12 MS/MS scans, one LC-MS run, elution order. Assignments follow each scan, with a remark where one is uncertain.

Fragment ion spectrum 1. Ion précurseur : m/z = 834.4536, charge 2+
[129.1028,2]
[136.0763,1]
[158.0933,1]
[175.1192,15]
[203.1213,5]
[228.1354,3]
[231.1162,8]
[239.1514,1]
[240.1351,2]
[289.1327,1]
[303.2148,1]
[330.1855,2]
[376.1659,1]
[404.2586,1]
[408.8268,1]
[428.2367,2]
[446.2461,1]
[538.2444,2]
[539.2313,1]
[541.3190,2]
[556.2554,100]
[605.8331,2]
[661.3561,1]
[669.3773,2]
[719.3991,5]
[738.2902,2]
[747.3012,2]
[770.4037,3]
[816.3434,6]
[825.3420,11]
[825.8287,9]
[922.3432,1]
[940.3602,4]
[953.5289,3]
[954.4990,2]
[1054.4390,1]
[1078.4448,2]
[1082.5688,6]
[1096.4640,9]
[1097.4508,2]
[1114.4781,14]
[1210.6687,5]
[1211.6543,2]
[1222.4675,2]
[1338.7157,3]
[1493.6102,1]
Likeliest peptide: MVVQKENGLQHTRK (0.99)
Modifications: none
Bonds covered: 9 of 13
Stretches of unproven order: M1-V2, N7-L9, R13-K14
Peaks accounted for: 303.2148 is y2 | 404.2586 is y3 | 541.3190 is y4 | 669.3773 is y5 | 953.5289 is y8 | 1082.5688 is y9 | 1210.6687 is y10 | 605.8331 is y10²⁺ | 1338.7157 is y11 | 719.3991 is y12²⁺ | 231.1162 is b2 | 330.1855 is b3 | 129.1028 is y1-H2O | 661.3561 is y11-NH3²⁺ | 203.1213 is a2

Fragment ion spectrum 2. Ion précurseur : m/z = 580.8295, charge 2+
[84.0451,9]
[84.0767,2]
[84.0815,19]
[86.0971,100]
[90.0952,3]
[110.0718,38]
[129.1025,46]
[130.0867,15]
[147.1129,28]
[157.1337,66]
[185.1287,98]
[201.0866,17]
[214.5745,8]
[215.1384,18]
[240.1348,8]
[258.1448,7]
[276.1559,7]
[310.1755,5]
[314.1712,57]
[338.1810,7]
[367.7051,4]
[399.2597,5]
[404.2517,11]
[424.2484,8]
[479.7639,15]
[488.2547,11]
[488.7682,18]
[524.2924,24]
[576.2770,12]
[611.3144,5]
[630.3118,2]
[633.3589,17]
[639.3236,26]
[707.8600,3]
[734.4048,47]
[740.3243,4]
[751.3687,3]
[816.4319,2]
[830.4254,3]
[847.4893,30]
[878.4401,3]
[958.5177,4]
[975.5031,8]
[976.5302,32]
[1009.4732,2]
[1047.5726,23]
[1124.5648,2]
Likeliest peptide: IAEITTQKEK (0.99)
Modifications: none
Bonds covered: 8 of 9
Stretches of unproven order: T6-Q7
Peaks accounted for: 147.1129 is y1 | 276.1559 is y2 | 404.2517 is y3 | 633.3589 is y5 | 734.4048 is y6 | 367.7051 is y6²⁺ | 847.4893 is y7 | 424.2484 is y7²⁺ | 976.5302 is y8 | 488.7682 is y8²⁺ | 1047.5726 is y9 | 524.2924 is y9²⁺ | 185.1287 is b2 | 314.1712 is b3 | 129.1025 is y1-H2O | 130.0867 is y1-NH3 | 258.1448 is y2-H2O | 958.5177 is y8-H2O | 479.7639 is y8-H2O²⁺ | 157.1337 is a2 | 201.0866 is int AE | 215.1384 is int IT | 84.0451 is imm(E-H2O) | 84.0815 is imm(K-NH3) | 86.0971 is imm(L/I)

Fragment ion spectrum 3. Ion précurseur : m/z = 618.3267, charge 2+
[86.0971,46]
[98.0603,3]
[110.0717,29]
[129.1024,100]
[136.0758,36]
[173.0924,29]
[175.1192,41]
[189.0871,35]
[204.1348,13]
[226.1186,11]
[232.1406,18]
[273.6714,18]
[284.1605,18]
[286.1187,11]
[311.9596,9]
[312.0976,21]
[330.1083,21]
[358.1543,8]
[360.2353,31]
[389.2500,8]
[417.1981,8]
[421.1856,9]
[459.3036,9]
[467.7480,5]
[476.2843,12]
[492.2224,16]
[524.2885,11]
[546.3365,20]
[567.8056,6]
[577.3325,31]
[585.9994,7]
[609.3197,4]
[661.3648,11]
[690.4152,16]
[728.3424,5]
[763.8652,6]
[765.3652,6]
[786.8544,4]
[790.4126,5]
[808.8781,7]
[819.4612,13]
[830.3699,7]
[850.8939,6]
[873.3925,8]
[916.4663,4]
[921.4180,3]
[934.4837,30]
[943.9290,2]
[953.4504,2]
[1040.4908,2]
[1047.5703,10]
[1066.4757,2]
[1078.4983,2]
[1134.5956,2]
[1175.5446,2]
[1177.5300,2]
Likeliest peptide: TSLDEITSGKGK (0.99)
Modifications: none
Bonds covered: 9 of 11
Stretches of unproven order: G9-K10, G11-K12
Peaks accounted for: 204.1348 is y2 | 389.2500 is y4 | 476.2843 is y5 | 577.3325 is y6 | 690.4152 is y7 | 819.4612 is y8 | 934.4837 is y9 | 467.7480 is y9²⁺ | 1047.5703 is y10 | 524.2885 is y10²⁺ | 1134.5956 is y11 | 567.8056 is y11²⁺ | 189.0871 is b2 | 417.1981 is b4 | 129.1024 is y1-H2O | 916.4663 is y9-H2O | 284.1605 is b3-H2O | 609.3197 is parent-H2O²⁺ | 86.0971 is imm(L/I)

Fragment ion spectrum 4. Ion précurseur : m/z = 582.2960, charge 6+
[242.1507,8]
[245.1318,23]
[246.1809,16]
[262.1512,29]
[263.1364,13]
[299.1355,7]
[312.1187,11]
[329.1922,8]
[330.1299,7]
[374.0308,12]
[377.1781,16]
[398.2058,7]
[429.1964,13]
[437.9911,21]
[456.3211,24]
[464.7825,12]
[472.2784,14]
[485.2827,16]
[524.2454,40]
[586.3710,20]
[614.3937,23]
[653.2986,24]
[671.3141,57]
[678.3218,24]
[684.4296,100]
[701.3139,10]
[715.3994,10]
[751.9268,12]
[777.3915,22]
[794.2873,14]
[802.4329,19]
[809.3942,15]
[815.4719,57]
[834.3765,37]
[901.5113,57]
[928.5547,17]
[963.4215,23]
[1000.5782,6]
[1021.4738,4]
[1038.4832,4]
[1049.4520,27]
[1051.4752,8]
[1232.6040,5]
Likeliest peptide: AELDIATTPELQKHLEHAASTSDDLSDKPEVK (0.60)
Peaks accounted for: 246.1809 is y2 | 472.2784 is y4 | 715.3994 is y6 | 802.4329 is y7 | 1232.6040 is y11 | 429.1964 is b4
Probable co-eluting peptide: EAEYFFDSR, 2+, precursor 582.25. Ions: 262.1512 is y2 | 330.1299 is b3 | 377.1781 is y3 | 524.2454 is y4 | 671.3141 is y5 | 834.3765 is y6 | 963.4215 is y7

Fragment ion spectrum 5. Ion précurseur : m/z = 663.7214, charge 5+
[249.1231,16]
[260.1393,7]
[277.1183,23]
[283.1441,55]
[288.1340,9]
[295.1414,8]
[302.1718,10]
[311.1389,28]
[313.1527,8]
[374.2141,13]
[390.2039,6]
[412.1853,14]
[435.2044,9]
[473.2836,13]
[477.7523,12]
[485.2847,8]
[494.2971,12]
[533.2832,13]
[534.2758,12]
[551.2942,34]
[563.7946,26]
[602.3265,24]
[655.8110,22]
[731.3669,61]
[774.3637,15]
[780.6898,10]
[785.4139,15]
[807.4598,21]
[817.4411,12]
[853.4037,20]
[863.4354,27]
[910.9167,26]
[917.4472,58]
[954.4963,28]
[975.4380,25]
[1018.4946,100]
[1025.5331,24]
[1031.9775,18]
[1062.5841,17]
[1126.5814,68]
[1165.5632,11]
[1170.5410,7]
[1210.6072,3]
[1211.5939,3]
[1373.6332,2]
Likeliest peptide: QHSVVPSQIFELEDGTSSYKDFAMSKNNR (0.90)
Modifications: none
Bonds covered: 8 of 28
Stretches of unproven order: Q1-V5, P6-Q8, I9-E11, G15-T16, S17-Y19, K20-R29
Peaks accounted for: 1210.6072 is y10 | 774.3637 is y13²⁺ | 853.4037 is y15²⁺ | 910.9167 is y16²⁺ | 975.4380 is y17²⁺ | 1031.9775 is y18²⁺ | 551.2942 is b5 | 863.4354 is b8 | 731.3669 is y6-H2O | 1373.6332 is y24-H2O²⁺ | 435.2044 is b4-NH3 | 533.2832 is b5-H2O | 1165.5632 is b21-H2O²⁺ | 295.1414 is int PSQ-H2O | 313.1527 is int PSQ | 390.2039 is int IFE
Probable co-eluting peptide: TVTAM(ox)DVVYALK, 2+, precursor 663.85. Ions: 302.1718 is b3 | 494.2971 is y4 | 807.4598 is y7 | 954.4963 is y8 | 1025.5331 is y9 | 1126.5814 is y10

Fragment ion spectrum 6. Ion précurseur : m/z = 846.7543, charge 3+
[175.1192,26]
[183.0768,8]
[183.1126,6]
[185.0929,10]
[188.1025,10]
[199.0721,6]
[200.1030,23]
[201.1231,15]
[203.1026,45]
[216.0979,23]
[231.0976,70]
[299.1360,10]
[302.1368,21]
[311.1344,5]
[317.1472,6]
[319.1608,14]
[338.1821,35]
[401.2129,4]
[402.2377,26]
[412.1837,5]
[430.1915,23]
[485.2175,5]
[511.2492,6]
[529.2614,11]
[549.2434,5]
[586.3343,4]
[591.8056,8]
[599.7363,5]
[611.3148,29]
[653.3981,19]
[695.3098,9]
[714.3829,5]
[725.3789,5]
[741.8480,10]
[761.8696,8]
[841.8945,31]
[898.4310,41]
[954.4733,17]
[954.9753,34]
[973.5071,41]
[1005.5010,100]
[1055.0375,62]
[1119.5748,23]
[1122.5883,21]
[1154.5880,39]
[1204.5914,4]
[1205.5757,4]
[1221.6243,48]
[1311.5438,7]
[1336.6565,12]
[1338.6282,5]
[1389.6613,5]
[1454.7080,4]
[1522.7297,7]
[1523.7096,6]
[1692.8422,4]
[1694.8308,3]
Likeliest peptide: TEAQVTLLAEQGDRLYGLEM(ox)ER (0.90)
Modifications: oxidation on M20
Bonds covered: 10 of 21
Stretches of unproven order: T1-E2, A9-E10, Q11-D13, R14-E21
Peaks accounted for: 175.1192 is y1 | 591.8056 is y9²⁺ | 741.8480 is y12²⁺ | 841.8945 is y14²⁺ | 898.4310 is y15²⁺ | 954.9753 is y16²⁺ | 1005.5010 is y17²⁺ | 1055.0375 is y18²⁺ | 1154.5880 is y20²⁺ | 231.0976 is b2 | 302.1368 is b3 | 430.1915 is b4 | 529.2614 is b5 | 973.5071 is y17-CH4SO²⁺ | 1122.5883 is y20-CH4SO²⁺ | 412.1837 is b4-H2O | 511.2492 is b5-H2O | 725.3789 is b7-H2O | 203.1026 is a2 | 183.1126 is int VT-H2O | 200.1030 is int AQ | 201.1231 is int VT
Probable co-eluting peptide: NTTWEDVGLWDPSLTKNQDYR, 3+, precursor 846.73. Ions: 216.0979 is b2 | 317.1472 is b3 | 338.1821 is y2 | 695.3098 is y5 | 1221.6243 is y10 | 1336.6565 is y11 | 1522.7297 is y12 | 1692.8422 is y14

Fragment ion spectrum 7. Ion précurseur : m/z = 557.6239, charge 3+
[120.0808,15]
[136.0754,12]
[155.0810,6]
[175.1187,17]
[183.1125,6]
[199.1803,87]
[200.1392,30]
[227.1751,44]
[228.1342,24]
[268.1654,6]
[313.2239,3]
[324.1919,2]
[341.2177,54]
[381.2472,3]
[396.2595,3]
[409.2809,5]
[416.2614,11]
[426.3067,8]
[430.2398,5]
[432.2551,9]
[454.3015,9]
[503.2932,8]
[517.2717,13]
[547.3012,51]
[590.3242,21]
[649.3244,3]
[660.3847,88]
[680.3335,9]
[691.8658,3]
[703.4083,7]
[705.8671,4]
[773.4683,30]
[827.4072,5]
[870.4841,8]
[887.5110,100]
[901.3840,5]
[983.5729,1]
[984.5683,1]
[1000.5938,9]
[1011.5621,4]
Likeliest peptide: LSLQTMAVFYSSAPR (0.90)
Modifications: none
Bonds covered: 5 of 14
Stretches of unproven order: L1-V8, S12-P14
Peaks accounted for: 175.1187 is y1 | 430.2398 is y4 | 517.2717 is y5 | 680.3335 is y6 | 827.4072 is y7 | 183.1125 is b2-H2O | 120.0808 is imm(F) | 136.0754 is imm(Y)
Probable co-eluting peptide: LLNILMQLR, 2+, precursor 557.34. Ions: 227.1751 is b2 | 341.2177 is b3 | 416.2614 is y3 | 454.3015 is b4 | 547.3012 is y4 | 660.3847 is y5 | 773.4683 is y6 | 887.5110 is y7 | 1000.5938 is y8

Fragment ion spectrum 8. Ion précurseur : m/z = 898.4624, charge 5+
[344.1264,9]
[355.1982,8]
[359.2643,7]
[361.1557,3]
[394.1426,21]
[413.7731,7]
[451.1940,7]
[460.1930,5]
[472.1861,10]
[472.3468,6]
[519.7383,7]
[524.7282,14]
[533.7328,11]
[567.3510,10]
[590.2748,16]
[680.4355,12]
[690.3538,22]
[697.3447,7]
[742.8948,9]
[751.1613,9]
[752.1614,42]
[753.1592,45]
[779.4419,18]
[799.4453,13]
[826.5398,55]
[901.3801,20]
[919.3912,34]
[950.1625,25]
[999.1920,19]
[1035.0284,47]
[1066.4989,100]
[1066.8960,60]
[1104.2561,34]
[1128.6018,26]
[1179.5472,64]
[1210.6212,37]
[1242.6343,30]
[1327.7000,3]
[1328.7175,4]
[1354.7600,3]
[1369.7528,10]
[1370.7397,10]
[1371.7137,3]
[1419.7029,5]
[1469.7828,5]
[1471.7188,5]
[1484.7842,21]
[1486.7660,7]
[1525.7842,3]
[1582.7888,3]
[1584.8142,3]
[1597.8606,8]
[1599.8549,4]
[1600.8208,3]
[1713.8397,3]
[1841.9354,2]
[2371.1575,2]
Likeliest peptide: ALDRCSEGSFLLTTFPRPVTVEPMDQLDDEEGLPEKLVIK (0.90)
Modifications: none
Bonds covered: 11 of 39
Stretches of unproven order: A1-S9, L12-T13, T14-E22, P23-Q26, D29-L33, P34-K36, V38-K40
Peaks accounted for: 359.2643 is y3 | 472.3468 is y4 | 826.5398 is y7 | 413.7731 is y7²⁺ | 1369.7528 is y12 | 1484.7842 is y13 | 742.8948 is y13²⁺ | 1597.8606 is y14 | 799.4453 is y14²⁺ | 1035.0284 is y18²⁺ | 690.3538 is y18³⁺ | 919.3912 is b9 | 460.1930 is b9²⁺ | 533.7328 is b10²⁺ | 1179.5472 is b11 | 590.2748 is b11²⁺ | 697.3447 is b13²⁺ | 1210.6212 is b22²⁺ | 901.3801 is b9-H2O | 451.1940 is b9-H2O²⁺ | 524.7282 is b10-H2O²⁺ | 344.1264 is int PMD | 355.1982 is int PEK | 472.1861 is int PMDQ | 567.3510 is int PEKLV | 680.4355 is int PEKLVI

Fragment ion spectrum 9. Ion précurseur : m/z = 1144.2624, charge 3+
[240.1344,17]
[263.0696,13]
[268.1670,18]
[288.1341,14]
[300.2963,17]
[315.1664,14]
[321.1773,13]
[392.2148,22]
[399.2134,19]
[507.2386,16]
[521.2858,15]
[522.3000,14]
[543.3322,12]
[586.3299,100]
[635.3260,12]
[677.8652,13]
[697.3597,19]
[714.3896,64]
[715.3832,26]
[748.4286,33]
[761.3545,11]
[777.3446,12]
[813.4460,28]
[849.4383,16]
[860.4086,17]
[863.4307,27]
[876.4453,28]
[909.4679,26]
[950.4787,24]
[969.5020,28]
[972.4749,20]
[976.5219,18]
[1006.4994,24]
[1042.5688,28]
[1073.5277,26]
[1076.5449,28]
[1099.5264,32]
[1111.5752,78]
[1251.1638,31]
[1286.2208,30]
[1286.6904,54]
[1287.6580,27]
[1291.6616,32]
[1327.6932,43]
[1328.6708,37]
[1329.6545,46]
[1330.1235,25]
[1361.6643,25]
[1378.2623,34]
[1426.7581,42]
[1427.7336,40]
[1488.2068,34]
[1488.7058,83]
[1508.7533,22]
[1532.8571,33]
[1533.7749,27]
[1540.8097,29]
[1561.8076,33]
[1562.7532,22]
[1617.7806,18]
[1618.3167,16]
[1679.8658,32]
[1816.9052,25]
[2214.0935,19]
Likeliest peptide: VPLGSENYASSPVISIHFLQDSLIDLKDSSAK (0.90)
Modifications: none
Bonds covered: 11 of 31
Stretches of unproven order: V1-N7, A9-I16, F18-Q20, D21-L23, S29-K32
Peaks accounted for: 392.2148 is y4 | 507.2386 is y5 | 635.3260 is y6 | 748.4286 is y7 | 863.4307 is y8 | 976.5219 is y9 | 1291.6616 is y12 | 1679.8658 is y15 | 1816.9052 is y16 | 697.3597 is b7 | 860.4086 is b8 | 876.4453 is b17²⁺

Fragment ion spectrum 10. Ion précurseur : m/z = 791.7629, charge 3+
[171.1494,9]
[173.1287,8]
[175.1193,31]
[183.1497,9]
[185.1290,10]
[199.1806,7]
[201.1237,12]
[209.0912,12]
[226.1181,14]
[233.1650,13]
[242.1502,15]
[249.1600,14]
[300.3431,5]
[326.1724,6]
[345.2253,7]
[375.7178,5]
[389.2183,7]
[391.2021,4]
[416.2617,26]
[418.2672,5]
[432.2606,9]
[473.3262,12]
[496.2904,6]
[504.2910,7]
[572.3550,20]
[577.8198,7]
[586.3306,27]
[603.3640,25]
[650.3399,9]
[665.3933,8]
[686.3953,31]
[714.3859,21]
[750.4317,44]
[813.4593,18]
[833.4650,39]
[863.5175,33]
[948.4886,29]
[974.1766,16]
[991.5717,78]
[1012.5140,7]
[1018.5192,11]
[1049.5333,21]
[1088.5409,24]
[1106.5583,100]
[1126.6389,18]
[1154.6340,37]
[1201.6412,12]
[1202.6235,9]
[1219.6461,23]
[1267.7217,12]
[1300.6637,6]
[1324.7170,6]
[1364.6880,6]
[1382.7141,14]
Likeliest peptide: ARYLVFLQYLGTDFNGVAAVR (0.99)
Modifications: none
Bonds covered: 15 of 20
Stretches of unproven order: A1-L4, G16-V17, A19-V20
Peaks accounted for: 175.1193 is y1 | 345.2253 is y3 | 416.2617 is y4 | 572.3550 is y6 | 686.3953 is y7 | 833.4650 is y8 | 948.4886 is y9 | 1049.5333 is y10 | 1106.5583 is y11 | 1219.6461 is y12 | 1382.7141 is y13 | 504.2910 is b4 | 603.3640 is b5 | 750.4317 is b6 | 375.7178 is b6²⁺ | 863.5175 is b7 | 432.2606 is b7²⁺ | 991.5717 is b8 | 496.2904 is b8²⁺ | 1154.6340 is b9 | 577.8198 is b9²⁺ | 1267.7217 is b10 | 1088.5409 is y11-H2O | 1201.6412 is y12-H2O | 1202.6235 is y12-NH3 | 1364.6880 is y13-H2O | 586.3306 is b5-NH3 | 1126.6389 is a9 | 242.1502 is int LQ | 389.2183 is int FLQ

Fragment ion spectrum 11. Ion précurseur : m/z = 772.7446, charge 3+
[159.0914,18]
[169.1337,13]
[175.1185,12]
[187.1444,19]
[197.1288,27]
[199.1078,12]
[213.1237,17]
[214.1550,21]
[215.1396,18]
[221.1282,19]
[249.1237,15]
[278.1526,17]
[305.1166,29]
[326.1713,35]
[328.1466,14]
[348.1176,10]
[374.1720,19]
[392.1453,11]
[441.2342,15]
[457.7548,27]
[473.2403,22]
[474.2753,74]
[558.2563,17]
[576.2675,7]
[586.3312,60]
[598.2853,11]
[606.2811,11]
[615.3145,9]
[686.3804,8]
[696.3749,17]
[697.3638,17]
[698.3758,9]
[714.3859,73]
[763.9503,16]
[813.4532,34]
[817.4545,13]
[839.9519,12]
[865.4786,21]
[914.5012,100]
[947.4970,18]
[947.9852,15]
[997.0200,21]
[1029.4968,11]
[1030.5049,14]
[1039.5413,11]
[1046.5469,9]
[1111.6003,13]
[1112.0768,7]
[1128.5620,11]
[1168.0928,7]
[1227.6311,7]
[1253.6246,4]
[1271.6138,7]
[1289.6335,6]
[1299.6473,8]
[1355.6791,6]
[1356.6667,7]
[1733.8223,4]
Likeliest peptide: QLPEFVPLDYSIPTEIPVMK (0.90)
Modifications: none
Bonds covered: 8 of 19
Stretches of unproven order: Q1-F5, P7-D9, Y10-S11, T14-I16, P17-V18, M19-K20
Peaks accounted for: 278.1526 is y2 | 474.2753 is y4 | 817.4545 is y7 | 914.5012 is y8 | 457.7548 is y8²⁺ | 615.3145 is b5 | 714.3859 is b6 | 1039.5413 is b9 | 1289.6335 is b11 | 598.2853 is b5-NH3 | 696.3749 is b6-H2O | 697.3638 is b6-NH3 | 1271.6138 is b11-H2O | 214.1550 is a2 | 326.1713 is int PLD | 374.1720 is int PEF | 441.2342 is int IPTE | 473.2403 is int PEFV | 576.2675 is int PLDYS

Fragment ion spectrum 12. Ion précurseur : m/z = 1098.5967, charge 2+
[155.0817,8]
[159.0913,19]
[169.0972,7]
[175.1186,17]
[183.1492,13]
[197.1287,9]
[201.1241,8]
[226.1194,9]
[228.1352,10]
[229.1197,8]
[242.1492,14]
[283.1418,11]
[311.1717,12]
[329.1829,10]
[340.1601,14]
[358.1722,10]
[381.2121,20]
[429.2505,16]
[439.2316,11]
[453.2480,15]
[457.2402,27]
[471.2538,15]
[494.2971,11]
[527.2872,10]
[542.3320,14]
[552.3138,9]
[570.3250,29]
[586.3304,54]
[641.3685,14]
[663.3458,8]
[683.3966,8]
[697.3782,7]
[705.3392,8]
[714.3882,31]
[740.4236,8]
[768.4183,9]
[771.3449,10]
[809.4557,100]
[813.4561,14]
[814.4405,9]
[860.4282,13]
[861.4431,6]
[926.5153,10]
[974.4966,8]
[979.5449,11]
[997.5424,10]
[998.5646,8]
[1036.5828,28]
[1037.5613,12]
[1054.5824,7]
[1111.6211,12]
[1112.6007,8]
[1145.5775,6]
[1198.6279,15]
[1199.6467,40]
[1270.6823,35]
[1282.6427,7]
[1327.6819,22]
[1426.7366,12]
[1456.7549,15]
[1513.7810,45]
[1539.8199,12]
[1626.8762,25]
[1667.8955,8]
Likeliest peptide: AAVSAGIIGWAYGGIPAFIYAK (0.99)
Modifications: none
Bonds covered: 13 of 21
Stretches of unproven order: A1-V3, A5-G6, G13-I15, P16-A17, Y20-K22
Peaks accounted for: 381.2121 is y3 | 494.2971 is y4 | 641.3685 is y5 | 809.4557 is y7 | 1036.5828 is y10 | 1199.6467 is y11 | 1270.6823 is y12 | 1456.7549 is y13 | 1513.7810 is y14 | 1626.8762 is y15 | 242.1492 is b3 | 329.1829 is b4 | 457.2402 is b6 | 570.3250 is b7 | 740.4236 is b9 | 926.5153 is b10 | 997.5424 is b11 | 201.1241 is y2-NH3 | 311.1717 is b4-H2O | 439.2316 is b6-H2O | 552.3138 is b7-H2O | 542.3320 is a7 | 169.0972 is int PA | 228.1352 is int GGI | 429.2505 is int IPAF | 663.3458 is int PAFIYA | 159.0913 is imm(W)

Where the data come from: Organism(s): Mus musculus. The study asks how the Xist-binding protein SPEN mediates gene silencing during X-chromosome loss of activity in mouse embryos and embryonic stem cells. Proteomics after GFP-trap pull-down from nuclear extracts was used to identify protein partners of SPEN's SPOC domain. Conditions of this sample: material: nuclear extract; extract: GFP-trap immunoprecipitate. The proteins had been digested by trypsin. How were the spectra acquired? On Q Exactive HF-X, using HCD.